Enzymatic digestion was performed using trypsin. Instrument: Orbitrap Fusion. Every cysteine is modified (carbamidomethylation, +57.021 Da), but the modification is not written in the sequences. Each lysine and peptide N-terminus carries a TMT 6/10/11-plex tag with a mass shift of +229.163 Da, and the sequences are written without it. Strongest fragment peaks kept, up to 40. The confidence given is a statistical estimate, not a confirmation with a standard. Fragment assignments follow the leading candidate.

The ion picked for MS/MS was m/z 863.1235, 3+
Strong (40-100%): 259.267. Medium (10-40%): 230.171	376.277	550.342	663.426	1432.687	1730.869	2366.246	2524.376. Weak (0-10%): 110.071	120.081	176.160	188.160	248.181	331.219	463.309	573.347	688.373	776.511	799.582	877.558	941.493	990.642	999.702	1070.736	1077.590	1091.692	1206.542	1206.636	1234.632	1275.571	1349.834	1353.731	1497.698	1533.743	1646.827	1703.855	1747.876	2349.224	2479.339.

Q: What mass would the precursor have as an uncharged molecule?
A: Taking the proton mass 1.00728 off the m/z and then multiplying by 3 gives 2586.349 Da.

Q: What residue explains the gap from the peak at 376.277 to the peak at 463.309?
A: Difference 87.032, in line with serine (S) (residue mass 87.032).

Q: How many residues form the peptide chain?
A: Length: 18 residues.

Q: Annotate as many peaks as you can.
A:
y1 +K 376.277
y2 +S 463.309
y3 +S 550.342
y4 +L 663.426
y5 +L 776.511
y6 +T 877.558
y7 +L 990.642
y8 +T 1091.692
b1 +T 331.219
b3 +LE 573.347
b4 +D 688.373
b8 1234.632
b6-NH3 941.493
b10-CH4SO 1432.687
b11-CH4SO 1533.743
b12-CH4SO 1646.827
b13-CH4SO 1747.876
a8 1206.636
immonium F 120.081
intact tag 230.171

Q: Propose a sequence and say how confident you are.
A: TLEDRNFEM(ox)DTLTLLSSK (confidence 0.90)

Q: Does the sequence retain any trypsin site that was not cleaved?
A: 1: after R5.